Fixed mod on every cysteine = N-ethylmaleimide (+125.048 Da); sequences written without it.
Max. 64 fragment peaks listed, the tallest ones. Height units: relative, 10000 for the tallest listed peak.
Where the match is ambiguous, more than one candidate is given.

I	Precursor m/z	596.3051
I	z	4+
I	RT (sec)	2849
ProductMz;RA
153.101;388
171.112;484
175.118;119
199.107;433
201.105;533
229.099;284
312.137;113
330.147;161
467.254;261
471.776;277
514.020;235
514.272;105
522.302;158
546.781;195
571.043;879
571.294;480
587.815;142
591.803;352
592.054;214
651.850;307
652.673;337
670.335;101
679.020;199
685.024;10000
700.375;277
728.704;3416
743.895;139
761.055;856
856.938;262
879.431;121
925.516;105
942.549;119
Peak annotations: 175.12 = y1 | 942.55 = y8 | 471.78 = y8++ | 522.30 = y9++ | 587.82 = y10++ | 651.85 = y12++ | 700.38 = y13++ | 467.25 = y13+++ | 743.90 = y14++ | 856.94 = y16++ | 652.67 = y18+++ | 685.02 = y19+++ | 514.02 = y19++++ | 728.70 = y20+++ | 546.78 = y20++++ | 761.06 = y21+++ | 571.04 = y21++++ | 199.11 = b2 | 330.15 = b3 | 670.34 = b6 | 925.52 = y8-NH3 | 312.14 = b3-H2O | 171.11 = a2 | 591.80 = precursor-H2O++++ | 592.05 = precursor-NH3++++ | 201.11 = int(PM-CO) | 229.10 = int(PM) | 514.27 = y19++++ 13C | 571.29 = y21++++ 13C
Rank 1: TPMPSRPESPGAMTPSINSLRR
Certainty: 0.99
Lower-ranked matches: n/a
Modified residues: none; Formula: C99H168N32O32S2; Calculated monoisotopic mass: 2381.1944 Da; Matched intensity: 97%; Bonds covered: 12 of 21; Precursor neutral mass: 2381.191 Da

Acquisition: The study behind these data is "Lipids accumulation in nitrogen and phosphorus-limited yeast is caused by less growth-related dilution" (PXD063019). Organisms in this study: Yarrowia lipolytica and Rhodotorula toruloides. Sample conditions: strain: IFO0880; material: cells; method: label-free data-dependent acquisition, Orbitrap Fusion Lumos. Protein digestion was performed with trypsin. Tandem mass spectra were obtained by HCD.